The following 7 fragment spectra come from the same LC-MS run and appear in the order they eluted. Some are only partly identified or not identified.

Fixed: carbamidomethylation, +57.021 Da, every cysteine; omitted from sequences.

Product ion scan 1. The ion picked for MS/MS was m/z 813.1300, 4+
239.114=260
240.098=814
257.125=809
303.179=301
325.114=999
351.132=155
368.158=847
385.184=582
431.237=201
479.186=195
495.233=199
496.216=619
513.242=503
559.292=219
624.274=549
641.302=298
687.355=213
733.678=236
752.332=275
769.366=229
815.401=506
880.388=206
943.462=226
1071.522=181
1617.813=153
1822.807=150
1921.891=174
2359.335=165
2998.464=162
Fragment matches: 368.158 = b3-NH3 | 240.098 = b2-NH3 | 257.125 = b2 | 496.216 = b4-NH3 | 385.184 = b3 | 624.274 = b5-NH3 | 513.242 = b4 | 303.179 = y2 | 641.302 = b5 | 752.332 = b6-NH3 | 239.114 = b2-H2O | 769.366 = b6 | 559.292 = y4 | 687.355 = y5 | 880.388 = b7-NH3 | 431.237 = y3 | 495.233 = b4-H2O | 1071.522 = y8 | 1921.891 = b15
Ranking:
* QQQQQQQQQQQQQQQQQQQQQQQQR as its M+1 isotope (very low, 10%)
* QQQQQQQQQQQQQQQ(+0.98)QQQQQQQQQR (very low, 10%)
* QQQQQQQQQQ(+0.98)QQQQQQQQQQQQQQR (very low, 10%)
* QQQQQQQQQQQ(+0.98)QQQQQQQQQQQQQR (very low, 5%)
* something else (moderate, 65%)

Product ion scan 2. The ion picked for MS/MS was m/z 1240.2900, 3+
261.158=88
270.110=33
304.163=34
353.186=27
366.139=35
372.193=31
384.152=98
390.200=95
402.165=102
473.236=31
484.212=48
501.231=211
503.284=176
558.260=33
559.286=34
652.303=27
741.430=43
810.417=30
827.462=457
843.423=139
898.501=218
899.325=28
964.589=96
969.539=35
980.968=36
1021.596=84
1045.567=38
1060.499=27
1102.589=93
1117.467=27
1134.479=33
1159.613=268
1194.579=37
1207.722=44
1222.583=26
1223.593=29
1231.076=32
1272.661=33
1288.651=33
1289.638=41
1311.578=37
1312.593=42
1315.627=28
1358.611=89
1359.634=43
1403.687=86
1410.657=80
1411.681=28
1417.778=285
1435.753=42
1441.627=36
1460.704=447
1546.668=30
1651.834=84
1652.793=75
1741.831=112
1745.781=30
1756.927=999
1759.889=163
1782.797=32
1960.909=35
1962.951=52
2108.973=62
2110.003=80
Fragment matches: 1756.927 = y32²⁺ | 827.462 = y7 | 1460.704 = y14 | 1159.613 = y11 | 898.501 = y8 | 503.284 = y4 | 402.165 = internal-DATN | 390.200 = y3 | 1102.589 = y10 | 261.158 = y2 | 1403.687 = y13 | 1045.567 = y9 | 980.968 = y19²⁺ | 1960.909 = y19 | 1288.651 = y12 | 372.193 = y3-H2O
Ranking:
* (+43.01)-YHNLKNVIKEKYGKDATNVGDEGGFAPNILENK (high, 90%)

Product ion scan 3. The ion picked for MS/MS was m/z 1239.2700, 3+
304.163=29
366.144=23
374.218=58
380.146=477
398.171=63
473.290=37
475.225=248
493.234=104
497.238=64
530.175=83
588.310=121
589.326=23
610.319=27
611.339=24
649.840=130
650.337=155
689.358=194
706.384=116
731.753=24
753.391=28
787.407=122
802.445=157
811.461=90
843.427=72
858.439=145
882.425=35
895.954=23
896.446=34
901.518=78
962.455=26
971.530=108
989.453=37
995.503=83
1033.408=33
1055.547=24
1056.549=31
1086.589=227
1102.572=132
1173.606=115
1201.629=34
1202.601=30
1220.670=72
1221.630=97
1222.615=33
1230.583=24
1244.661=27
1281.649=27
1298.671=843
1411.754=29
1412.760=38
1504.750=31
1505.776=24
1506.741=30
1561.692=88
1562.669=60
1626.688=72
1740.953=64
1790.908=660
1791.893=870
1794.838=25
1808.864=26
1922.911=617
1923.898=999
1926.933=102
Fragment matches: 1298.671 = y12 | 1790.908 = y16 | 380.146 = internal-SYE | 475.225 = y4 | 1086.589 = y10 | 689.358 = y6 | 802.445 = y7 | 650.337 = y12²⁺ M+1 | 649.840 = y12²⁺ | 588.310 = y5 | 706.384 = y13²⁺ | 493.234 = internal-SYEL | 901.518 = y8 | 843.427 = y15-H2O²⁺ | 497.238 = internal-PDGQV | 398.171 = internal-PDGQ | 1412.760 = y13 M+1 | 1201.629 = y11 | 1202.601 = y22-H2O²⁺ | 304.163 = y2 | 1411.754 = y13 | 1281.649 = y12-NH3 | 610.319 = internal-PDGQVI | 895.954 = y16²⁺
Ranking:
* LDFEQEMATAASSSSLEKSYELPDGQVITIGNER (high, 90%)

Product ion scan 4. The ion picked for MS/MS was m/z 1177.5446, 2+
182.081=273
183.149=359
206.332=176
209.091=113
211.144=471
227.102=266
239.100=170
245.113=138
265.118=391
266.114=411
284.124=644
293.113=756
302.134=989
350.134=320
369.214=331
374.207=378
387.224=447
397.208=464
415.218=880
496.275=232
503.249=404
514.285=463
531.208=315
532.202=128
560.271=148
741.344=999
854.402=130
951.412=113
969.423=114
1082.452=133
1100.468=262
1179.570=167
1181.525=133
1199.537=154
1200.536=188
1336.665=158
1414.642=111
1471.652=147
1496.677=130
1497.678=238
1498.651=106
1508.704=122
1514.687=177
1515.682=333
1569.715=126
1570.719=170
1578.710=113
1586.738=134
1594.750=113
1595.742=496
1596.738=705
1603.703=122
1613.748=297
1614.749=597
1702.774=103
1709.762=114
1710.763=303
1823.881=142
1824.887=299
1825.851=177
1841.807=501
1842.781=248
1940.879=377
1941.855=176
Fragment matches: 741.344 = y6 | 302.134 = b3 | 415.218 = b4 | 293.113 = internal-YE | 1596.738 = b16-H2O M+1 | 284.124 = b3-H2O | 1595.742 = b16-H2O | 211.144 = internal-PI | 397.208 = b4-H2O | 514.285 = b5 | 387.224 = a4 | 503.249 = internal-PIYE | 265.118 = internal-YE-CO | 374.207 = internal-PIY | 183.149 = internal-PI-CO | 350.134 = y3-H2O | 531.208 = y4 | 1824.887 = b18 M+1 | 1613.748 = b16 | 182.081 = y1 | 227.102 = b2-H2O | 496.275 = b5-H2O | 1514.687 = b15 | 239.100 = y2 | 1179.570 = y10 | 560.271 = internal-PIYEG | 1823.881 = b18 | 245.113 = b2 | 1496.677 = b15-H2O | 1709.762 = y16 | 1594.750 = y15
Ranking:
* (+42.01)-TTGIVMDSGDGVTHTVPIYEGY (very high, 99%)

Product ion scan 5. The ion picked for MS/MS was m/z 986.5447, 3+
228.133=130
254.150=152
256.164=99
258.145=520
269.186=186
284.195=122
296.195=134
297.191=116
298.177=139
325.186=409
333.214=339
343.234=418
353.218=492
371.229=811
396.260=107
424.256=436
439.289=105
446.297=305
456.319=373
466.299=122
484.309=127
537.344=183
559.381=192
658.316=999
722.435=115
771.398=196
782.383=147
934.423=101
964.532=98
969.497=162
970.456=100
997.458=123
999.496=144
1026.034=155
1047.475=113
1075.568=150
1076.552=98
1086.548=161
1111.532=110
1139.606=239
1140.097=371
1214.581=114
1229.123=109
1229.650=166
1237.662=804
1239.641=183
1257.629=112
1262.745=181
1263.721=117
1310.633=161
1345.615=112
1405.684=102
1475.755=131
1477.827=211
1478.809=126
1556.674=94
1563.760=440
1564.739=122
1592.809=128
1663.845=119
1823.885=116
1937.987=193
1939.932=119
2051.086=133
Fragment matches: 371.229 = b4 | 1237.662 = y24²⁺ | 258.145 = internal-SLG | 353.218 = b4-H2O | 424.256 = internal-PVGAV | 343.234 = a4 | 325.186 = internal-PVGA | 456.319 = a5 | 1139.606 = y22²⁺ | 1477.827 = y14 | 1937.987 = y18 | 537.344 = internal-PVGAVI | 1262.745 = y12 | 969.497 = y18²⁺ | 1026.034 = y19²⁺ | 254.150 = internal-PVG | 1075.568 = y20²⁺ | 296.195 = b3-H2O | 2051.086 = y19 | 228.133 = internal-VGA | 484.309 = b5 | 466.299 = b5-H2O | 284.195 = internal-LGL | 1229.123 = y24-NH3²⁺
Ranking:
* ISLGLPVGAVINCADNTGAKNLYIISVKG (high, 90%)

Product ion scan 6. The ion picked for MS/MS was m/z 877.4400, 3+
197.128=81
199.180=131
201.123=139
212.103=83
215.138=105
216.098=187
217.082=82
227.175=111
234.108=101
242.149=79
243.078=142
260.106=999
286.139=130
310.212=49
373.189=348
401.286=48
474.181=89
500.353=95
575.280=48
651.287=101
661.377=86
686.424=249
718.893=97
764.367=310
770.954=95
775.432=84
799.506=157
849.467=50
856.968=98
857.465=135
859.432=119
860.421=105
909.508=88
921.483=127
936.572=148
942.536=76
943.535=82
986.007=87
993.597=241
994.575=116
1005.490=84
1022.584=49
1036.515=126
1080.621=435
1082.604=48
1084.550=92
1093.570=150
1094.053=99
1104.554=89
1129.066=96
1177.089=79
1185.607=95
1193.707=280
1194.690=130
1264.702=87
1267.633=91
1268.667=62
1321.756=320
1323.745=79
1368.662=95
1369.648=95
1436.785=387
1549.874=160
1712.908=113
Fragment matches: 260.106 = b2 | 1080.621 = y10 | 1436.785 = y14 | 373.189 = b3 | 1321.756 = y13 | 1193.707 = y11 | 686.424 = y6 | 993.597 = y9 | 216.098 = internal-NT | 1549.874 = y15 | 799.506 = y7 | 1093.570 = y20²⁺ | 936.572 = y8 | 243.078 = b2-NH3 | 201.123 = internal-LS | 857.465 = y16²⁺ M+1 | 199.180 = internal-LI-CO | 286.139 = internal-IDG | 921.483 = y17²⁺ | 1712.908 = y16 | 227.175 = internal-LI | 856.968 = y16²⁺ | 718.893 = y14²⁺ | 1129.066 = y21²⁺ | 1185.607 = y22²⁺ | 500.353 = y4 | 1084.550 = y20-H2O²⁺ | 474.181 = internal-NTEE | 986.007 = y18²⁺ | 661.377 = y13²⁺ | 775.432 = y15²⁺ | 1177.089 = y22-NH3²⁺ | 242.149 = internal-QL | 401.286 = y3
Ranking:
* MQLANTEEYIDGALSGHLGEVLIR as its M+1 isotope (low, 55%)
* MQLAN(+0.98)TEEYIDGALSGHLGEVLIR (very low, 35%)

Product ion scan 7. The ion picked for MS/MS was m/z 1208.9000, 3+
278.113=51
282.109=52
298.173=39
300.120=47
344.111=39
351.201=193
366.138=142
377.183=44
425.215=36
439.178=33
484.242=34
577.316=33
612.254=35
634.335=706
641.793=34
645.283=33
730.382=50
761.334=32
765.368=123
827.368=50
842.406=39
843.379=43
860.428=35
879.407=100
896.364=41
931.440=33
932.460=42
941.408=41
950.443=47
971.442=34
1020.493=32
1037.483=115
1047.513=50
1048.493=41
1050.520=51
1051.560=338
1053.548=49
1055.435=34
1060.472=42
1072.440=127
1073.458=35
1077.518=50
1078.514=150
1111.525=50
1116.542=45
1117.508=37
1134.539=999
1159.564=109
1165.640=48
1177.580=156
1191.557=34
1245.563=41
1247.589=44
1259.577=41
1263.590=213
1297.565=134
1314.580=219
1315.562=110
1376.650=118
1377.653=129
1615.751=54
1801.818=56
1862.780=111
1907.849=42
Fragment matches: 1134.539 = y10 | 634.335 = y5 | 1263.590 = y11 | 351.201 = y3 | 1177.580 = b11 | 1078.514 = b10 | 1377.653 = y12 M+1 | 765.368 = y6 | 1376.650 = y12 | 1037.483 = y9 | 1159.564 = b11-H2O | 879.407 = y7 | 278.113 = internal-YN | 1050.520 = a10 | 950.443 = y8 | 1116.542 = y10-H2O | 843.379 = b8-NH3 | 1907.849 = y17 | 1245.563 = y11-H2O | 298.173 = internal-PIS | 842.406 = b8-H2O | 1117.508 = y10-NH3 | 860.428 = b8 | 931.440 = b9 | 761.334 = b7
Ranking:
* IGYNPDTVAFVPISGWNGDNMLEPSANMPWFKG (high, 90%)

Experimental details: Origin (species): Homo sapiens. Conditions of this sample: strain: OVISE; material: cultured cells; genotype: ARID1A mutant with tet-inducible wild-type ARID1A; treatment: vehicle (DMSO); time: 96 h; medium: RPMI 1640 with 10% fetal calf serum. Which fragmentation method? HCD.